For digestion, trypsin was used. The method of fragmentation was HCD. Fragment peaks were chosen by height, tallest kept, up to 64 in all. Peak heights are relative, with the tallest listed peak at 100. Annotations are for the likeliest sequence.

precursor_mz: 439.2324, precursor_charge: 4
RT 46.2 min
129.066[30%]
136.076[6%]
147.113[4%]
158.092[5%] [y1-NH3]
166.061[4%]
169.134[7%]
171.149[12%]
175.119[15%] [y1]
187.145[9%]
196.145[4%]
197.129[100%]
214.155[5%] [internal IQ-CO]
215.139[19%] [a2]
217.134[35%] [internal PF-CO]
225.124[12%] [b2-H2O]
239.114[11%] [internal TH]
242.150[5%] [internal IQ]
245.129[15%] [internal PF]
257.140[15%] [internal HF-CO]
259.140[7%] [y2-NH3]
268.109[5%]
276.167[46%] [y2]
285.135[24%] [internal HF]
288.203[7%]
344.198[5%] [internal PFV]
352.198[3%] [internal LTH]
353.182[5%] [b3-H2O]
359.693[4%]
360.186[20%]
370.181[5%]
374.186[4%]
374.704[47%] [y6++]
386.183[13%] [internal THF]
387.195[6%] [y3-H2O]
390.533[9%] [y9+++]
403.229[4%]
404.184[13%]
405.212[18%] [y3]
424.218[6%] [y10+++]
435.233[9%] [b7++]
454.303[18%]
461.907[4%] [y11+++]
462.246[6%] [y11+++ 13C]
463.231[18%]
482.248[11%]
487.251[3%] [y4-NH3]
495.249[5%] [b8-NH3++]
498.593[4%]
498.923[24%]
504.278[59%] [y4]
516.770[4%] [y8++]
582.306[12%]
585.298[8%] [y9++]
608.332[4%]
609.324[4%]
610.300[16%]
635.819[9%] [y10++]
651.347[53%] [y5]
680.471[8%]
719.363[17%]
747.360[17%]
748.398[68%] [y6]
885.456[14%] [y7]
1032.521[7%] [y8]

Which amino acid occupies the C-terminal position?
R, that is, arginine.

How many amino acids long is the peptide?
Number of residues: 14.

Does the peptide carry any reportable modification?
No, none.

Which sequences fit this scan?
  EIQLTHFHPFVETR	very strong